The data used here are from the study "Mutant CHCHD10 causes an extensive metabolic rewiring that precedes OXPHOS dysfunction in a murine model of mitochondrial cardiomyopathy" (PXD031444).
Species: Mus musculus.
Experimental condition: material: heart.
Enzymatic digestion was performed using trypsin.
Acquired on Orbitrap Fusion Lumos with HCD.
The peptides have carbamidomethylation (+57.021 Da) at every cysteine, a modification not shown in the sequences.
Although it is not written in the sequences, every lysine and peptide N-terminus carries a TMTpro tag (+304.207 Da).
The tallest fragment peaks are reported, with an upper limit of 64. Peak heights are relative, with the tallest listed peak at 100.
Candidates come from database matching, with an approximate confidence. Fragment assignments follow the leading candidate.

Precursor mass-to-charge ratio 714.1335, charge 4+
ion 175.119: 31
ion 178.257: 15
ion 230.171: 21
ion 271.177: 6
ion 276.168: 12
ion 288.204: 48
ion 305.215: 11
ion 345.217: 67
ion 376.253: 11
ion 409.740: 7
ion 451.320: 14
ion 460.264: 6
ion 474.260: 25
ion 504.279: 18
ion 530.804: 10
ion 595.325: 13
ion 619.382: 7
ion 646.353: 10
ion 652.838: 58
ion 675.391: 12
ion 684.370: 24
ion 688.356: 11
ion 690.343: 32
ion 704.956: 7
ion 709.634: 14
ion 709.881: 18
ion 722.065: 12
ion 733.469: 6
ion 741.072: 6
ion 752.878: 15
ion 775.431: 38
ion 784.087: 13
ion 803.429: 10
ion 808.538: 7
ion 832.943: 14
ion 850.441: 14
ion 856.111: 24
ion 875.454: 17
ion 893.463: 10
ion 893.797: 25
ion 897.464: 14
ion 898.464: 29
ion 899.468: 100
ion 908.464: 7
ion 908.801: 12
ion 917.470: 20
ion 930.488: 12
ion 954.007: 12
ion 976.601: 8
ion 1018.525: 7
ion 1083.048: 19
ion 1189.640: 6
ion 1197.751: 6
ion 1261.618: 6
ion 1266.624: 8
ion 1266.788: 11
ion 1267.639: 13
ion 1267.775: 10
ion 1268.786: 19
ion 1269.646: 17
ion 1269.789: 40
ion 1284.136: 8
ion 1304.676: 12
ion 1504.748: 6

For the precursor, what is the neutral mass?
Result 2852.505 Da; calc: (m/z − 1.00728) × 4.

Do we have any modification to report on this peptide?
No, there is none to report.

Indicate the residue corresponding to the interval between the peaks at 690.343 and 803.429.
That is a gap of 113.086, so it matches leucine or isoleucine (L/I) (residue mass 113.084).

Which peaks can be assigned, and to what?
ion	m/z
y1	175.119
y2	288.204
y4	504.279
y6	690.343
y7	803.429
y8	917.470
y9^2	675.391
y11^2	775.431
y12^2	832.943
y13^2	897.464
y14^2	954.007
y15^2	1018.525
y16^2	1083.048
b3^2	345.217
b4^2	409.740
b5^2	474.260
b6^2	530.804
b7	1189.640
b7^2	595.325
b8	1304.676
b8^2	652.838
b9^2	688.356
b10	1504.748
b10^2	752.878
b11^3	646.353
b12^3	684.370
b13^3	722.065
b14^3	741.072
b15^3	784.087
b17^3	856.111
b18^3	893.797
y2-17	271.177
y8-18	899.468
b5-17	930.488
prec-18^4	709.634
prec-17^4	709.881
tag ion	305.215

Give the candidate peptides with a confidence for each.
RLDEELEDAEKNLGESEIR
Match probability: 99%

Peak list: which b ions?
b3, b4, b5, b6, b7, b8, b9, b10, b11, b12, b13, b14, b15, b17 and b18.

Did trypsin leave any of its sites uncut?
Yes: after R1 and K11 (2 in all).

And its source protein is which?
26S proteasome non-ATPase regulatory subunit 6 (Psmd6, Q99JI4), residues 83 to 101.